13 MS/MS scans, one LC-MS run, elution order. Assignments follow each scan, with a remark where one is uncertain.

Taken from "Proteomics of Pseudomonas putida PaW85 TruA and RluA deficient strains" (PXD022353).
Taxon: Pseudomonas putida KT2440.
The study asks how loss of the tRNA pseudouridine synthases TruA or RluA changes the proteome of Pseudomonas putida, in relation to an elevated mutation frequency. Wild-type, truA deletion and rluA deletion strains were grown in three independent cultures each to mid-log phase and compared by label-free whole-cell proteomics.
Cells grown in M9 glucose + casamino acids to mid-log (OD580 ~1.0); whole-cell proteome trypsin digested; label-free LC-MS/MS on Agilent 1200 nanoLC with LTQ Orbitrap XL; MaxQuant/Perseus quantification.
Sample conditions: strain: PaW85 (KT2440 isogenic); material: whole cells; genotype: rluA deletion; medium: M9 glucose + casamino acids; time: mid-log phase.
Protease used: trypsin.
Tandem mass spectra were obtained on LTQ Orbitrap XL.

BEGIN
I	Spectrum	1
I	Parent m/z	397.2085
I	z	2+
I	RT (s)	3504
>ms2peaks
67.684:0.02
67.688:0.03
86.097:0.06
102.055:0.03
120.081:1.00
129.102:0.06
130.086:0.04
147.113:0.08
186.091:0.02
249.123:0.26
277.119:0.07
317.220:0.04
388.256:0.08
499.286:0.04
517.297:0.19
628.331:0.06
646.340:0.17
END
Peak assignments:
147.11,y1
317.22,y3
388.26,y4
517.30,y5
646.34,y6
277.12,b2
129.10,y1-H2O
130.09,y1-NH3
499.29,y5-H2O
628.33,y6-H2O
249.12,a2
86.10,immonium L/I
102.06,immonium E
120.08,immonium F
Likeliest peptide: FEEAGLK
Conf.: 0.99
Modified residues: none | Explained intensity: 97%

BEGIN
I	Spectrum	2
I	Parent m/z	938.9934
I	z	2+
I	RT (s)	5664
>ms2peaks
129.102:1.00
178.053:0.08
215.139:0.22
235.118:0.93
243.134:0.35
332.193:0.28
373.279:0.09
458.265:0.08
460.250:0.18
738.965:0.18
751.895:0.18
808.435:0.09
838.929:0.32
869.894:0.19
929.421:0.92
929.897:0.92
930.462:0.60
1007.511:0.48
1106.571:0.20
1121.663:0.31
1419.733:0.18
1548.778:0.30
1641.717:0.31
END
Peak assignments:
332.19,y3
460.25,y4
1007.51,y9
1106.57,y10
1419.73,y13
1548.78,y14
838.93,y15²⁺
458.27,b4
129.10,y1-H2O
930.46,prec-NH3²⁺
Likeliest peptide: SLKEGQQVTFEAVQGQK
Conf.: 0.90
Modified residues: none | Explained intensity: 43%

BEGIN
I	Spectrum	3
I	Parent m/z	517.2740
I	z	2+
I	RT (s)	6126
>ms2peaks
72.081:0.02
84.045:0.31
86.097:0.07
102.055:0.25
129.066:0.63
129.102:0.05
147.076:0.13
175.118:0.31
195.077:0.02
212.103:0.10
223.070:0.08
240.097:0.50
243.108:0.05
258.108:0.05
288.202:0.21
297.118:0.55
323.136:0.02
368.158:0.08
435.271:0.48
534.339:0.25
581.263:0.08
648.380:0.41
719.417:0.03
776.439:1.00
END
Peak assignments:
175.12,y1
288.20,y2
435.27,y3
534.34,y4
648.38,y5
719.42,y6
776.44,y7
258.11,b2
240.10,b2-H2O
297.12,b3-H2O
368.16,b4-H2O
581.26,b6-H2O
102.06,a1
129.07,int(GA)
243.11,int(GAN)
72.08,immonium V
84.05,immonium E-H2O
86.10,immonium L/I
Likeliest peptide: EQGANVFLR
Conf.: 0.99
Modified residues: none | Explained intensity: 93%

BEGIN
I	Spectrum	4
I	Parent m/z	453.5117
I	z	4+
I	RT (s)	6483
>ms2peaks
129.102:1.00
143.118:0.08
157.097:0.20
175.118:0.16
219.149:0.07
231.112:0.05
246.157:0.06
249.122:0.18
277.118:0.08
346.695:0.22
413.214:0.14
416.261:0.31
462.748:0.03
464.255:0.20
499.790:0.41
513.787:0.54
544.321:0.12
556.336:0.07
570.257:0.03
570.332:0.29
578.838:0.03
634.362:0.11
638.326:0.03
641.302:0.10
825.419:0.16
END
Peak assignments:
175.12,y1
246.16,y2
416.26,y4
544.32,y5
464.26,b8²⁺
513.79,b9²⁺
570.33,b10²⁺
634.36,b11²⁺
Likeliest peptide: VTRRDELGVLQQGIAR
Conf.: 0.45
Could also be: VTRRDEIGVLQQGIAR (confidence 0.45)
The I/L forms fit the peaks equally well.

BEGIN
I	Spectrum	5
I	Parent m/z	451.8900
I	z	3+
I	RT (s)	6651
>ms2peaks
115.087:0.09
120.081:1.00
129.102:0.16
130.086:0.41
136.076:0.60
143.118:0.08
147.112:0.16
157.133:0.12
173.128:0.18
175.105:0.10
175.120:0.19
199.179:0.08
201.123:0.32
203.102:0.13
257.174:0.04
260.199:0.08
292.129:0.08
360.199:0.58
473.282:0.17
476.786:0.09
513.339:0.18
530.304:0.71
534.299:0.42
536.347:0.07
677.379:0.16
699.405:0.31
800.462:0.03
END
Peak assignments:
175.12,y1
360.20,y3
473.28,y4
530.30,y5
677.38,y6
115.09,a2
292.13,int(YQ)
120.08,immonium F
136.08,immonium Y
Likeliest peptide: AAYQDQFGLGQR
Conf.: 0.90
Modified residues: none | Explained intensity: 55%

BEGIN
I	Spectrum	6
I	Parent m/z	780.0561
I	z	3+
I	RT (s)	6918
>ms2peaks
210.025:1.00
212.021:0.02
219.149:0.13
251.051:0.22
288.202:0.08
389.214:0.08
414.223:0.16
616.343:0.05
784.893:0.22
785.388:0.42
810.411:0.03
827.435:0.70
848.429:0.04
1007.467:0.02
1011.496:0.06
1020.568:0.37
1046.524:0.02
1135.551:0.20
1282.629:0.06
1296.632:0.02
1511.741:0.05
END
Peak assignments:
389.21,y3
616.34,y6
827.44,y8
414.22,y8²⁺
1046.52,y19²⁺
1135.55,b10
1282.63,b11
1511.74,b13
810.41,y8-NH3
219.15,a2
Likeliest peptide: VFSYRQPEGAFTQPNGAVNQK
Conf.: 0.90
Modified residues: none | Explained intensity: 37%

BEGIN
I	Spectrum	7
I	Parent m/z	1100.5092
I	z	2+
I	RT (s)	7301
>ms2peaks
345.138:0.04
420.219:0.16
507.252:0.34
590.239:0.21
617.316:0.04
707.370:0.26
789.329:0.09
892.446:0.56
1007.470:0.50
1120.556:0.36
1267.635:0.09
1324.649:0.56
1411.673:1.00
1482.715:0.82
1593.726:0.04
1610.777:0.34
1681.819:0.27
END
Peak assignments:
420.22,y4
507.25,y5
707.37,y7
892.45,y9
1007.47,y10
1120.56,y11
1267.64,y12
1324.65,y13
1411.67,y14
1482.72,y15
1610.78,y16
1681.82,y17
590.24,b6
789.33,b8
1593.73,y16-NH3
345.14,int(SEQ)
Likeliest peptide: SSSEQAQASGFIDGQSLSGSTR
Conf.: 0.99
Modified residues: none | Explained intensity: 99%

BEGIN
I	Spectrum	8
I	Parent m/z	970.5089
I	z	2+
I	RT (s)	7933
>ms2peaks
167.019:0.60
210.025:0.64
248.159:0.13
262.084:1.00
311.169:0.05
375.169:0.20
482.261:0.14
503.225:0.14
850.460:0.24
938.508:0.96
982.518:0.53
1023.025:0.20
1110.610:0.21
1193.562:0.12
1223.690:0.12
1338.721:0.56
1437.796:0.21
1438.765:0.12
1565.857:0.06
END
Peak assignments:
248.16,y2
482.26,y4
982.52,y9
1110.61,y10
1223.69,y11
1338.72,y12
1437.80,y13
1565.86,y14
262.08,b2
375.17,b3
503.23,b4
311.17,b3-CH4SO
938.51,prec-CH4SO²⁺
Likeliest peptide: NM[Oxidation]IQVDLKGTTLQYATK
Conf.: 0.99
Modified residues: oxidation on M2 | Explained intensity: 69%

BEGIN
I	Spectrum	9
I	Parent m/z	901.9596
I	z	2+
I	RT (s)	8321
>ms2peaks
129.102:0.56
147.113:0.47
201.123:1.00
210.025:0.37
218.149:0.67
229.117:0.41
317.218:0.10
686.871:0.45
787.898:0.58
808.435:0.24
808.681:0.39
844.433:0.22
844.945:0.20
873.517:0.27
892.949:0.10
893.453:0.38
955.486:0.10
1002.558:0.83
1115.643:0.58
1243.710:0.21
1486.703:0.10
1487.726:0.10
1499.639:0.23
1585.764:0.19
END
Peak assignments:
147.11,y1
218.15,y2
317.22,y3
873.52,y8
1002.56,y9
1115.64,y10
1243.71,y11
686.87,y12²⁺
787.90,y14²⁺
844.43,y15²⁺
229.12,b2
1486.70,b13
1585.76,b14
129.10,y1-H2O
201.12,a2
892.95,prec-H2O²⁺
893.45,prec-NH3²⁺
Likeliest peptide: DLSDEQIETLRGEVAK
Conf.: 0.99
Modified residues: none | Explained intensity: 81%

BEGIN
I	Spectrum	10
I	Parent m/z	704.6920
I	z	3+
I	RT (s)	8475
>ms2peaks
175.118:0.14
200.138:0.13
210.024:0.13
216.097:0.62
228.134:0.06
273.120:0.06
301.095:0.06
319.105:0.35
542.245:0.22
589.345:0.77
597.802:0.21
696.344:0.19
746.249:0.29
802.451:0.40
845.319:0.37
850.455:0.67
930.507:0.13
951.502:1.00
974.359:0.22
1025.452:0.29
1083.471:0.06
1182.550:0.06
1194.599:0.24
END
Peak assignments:
175.12,y1
589.35,y5
802.45,y7
930.51,y8
319.11,b3
542.25,b10²⁺
1182.55,b11
301.10,b3-H2O
696.34,b13-H2O²⁺
Likeliest peptide: C[Carbamidomethyl]SAITGHQLDVQVNPAFVR
Conf.: 0.75
Could also be: C[Carbamidomethyl]SAITGHQIDVQVNPAFVR (confidence 0.10)
The I/L forms fit the peaks equally well.

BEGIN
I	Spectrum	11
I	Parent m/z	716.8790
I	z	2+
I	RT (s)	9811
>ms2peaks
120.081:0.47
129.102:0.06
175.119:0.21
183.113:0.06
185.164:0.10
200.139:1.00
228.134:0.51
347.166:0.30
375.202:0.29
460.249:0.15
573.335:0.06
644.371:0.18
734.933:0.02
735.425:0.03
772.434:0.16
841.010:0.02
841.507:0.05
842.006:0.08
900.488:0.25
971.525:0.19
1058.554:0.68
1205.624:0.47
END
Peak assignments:
175.12,y1
347.17,y3
460.25,y4
573.34,y5
644.37,y6
772.43,y7
900.49,y8
971.53,y9
1058.55,y10
1205.62,y11
228.13,b2
375.20,b3
200.14,a2
120.08,immonium F
Likeliest peptide: NLFSAQQALIGDR
Conf.: 0.99
Modified residues: none | Explained intensity: 92%

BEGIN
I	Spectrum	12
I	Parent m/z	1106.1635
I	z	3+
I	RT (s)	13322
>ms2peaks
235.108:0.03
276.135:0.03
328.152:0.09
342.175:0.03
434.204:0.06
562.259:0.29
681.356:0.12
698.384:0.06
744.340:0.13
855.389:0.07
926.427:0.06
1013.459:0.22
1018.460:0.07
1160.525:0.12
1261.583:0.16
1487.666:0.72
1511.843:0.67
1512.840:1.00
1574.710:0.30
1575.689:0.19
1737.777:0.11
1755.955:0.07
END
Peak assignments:
855.39,y7
926.43,y8
1013.46,y9
1160.53,y10
1261.58,y11
1487.67,y13
744.34,y13²⁺
1574.71,y14
1737.78,y15
235.11,b2
434.20,b4
562.26,b5
276.14,int(FQ)
328.15,int(PET)
Likeliest peptide: YAAQQPETQWTFQYSPETFSATEMEFAK
Conf.: 0.90
Modified residues: none | Explained intensity: 52%

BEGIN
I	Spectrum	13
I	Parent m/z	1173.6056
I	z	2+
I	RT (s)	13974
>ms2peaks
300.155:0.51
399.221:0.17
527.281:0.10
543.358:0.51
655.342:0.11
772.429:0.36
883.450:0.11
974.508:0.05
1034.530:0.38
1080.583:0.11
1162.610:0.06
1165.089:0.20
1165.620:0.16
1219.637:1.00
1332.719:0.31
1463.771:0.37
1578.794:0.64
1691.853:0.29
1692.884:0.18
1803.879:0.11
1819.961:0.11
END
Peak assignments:
543.36,y5
772.43,y7
1034.53,y9
1162.61,y10
1219.64,y11
1332.72,y12
1463.77,y13
1578.79,y14
1691.85,y15
1819.96,y16
974.51,y17²⁺
1080.58,y19²⁺
300.16,b3
399.22,b4
527.28,b5
655.34,b6
883.45,b8
1803.88,b16
1165.09,prec-NH3²⁺
Likeliest peptide: ADLVQQLDMLGKFDNDALLAR
Conf.: 0.99
Modified residues: none | Explained intensity: 94%